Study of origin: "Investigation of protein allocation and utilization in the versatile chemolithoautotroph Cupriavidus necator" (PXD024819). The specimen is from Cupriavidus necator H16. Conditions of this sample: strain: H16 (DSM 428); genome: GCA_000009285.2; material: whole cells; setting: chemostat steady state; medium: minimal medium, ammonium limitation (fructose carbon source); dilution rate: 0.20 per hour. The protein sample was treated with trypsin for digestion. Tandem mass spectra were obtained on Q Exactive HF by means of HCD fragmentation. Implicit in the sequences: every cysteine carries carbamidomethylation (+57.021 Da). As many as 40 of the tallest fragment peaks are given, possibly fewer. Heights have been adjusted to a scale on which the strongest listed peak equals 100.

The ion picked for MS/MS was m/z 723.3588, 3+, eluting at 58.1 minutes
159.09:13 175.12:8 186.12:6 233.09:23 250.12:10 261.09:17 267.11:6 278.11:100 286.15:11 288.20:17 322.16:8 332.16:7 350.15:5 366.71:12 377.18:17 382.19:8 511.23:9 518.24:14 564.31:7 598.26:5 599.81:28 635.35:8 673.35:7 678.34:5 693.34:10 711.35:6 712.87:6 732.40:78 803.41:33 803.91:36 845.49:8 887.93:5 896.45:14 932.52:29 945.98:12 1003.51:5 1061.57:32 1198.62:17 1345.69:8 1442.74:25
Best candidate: YNVWYPFHESIPAFELR (99%)
Chemical formula: C106H142N24O26; Monoisotopic mass: 2167.0527 Da; Bonds covered: 14 of 16; Protein: Uncharacterized protein (PHG367, Q7WWX5); Residues: 100-116; Protein's organism: Cupriavidus necator; Measured neutral mass: 2167.055 Da; Order taken from the database: Y1-N2, F14-E15
Assignments:
ion	m/z
b2	278.11
y6	732.40
y13++ isotope	803.91
y13++	803.41
y9	1061.57
y8	932.52
y10++	599.81
y12	1442.74
b2-NH3	261.09
y10	1198.62
y2	288.20
b3	377.18
y14++	896.45
W immonium	159.09
y15++	945.98
y6++	366.71
VW internal	286.15
a2	250.12
PFHE internal	511.23
y11	1345.69
WY-CO internal	322.16
y5	635.35
PFH internal	382.19
y1	175.12
y7	845.49
y4	564.31
y11++	673.35
HE internal	267.11
PFHESI internal	711.35
y12-H2O++	712.87
WY internal	350.15
PFHES internal	598.26
y14-NH3++	887.93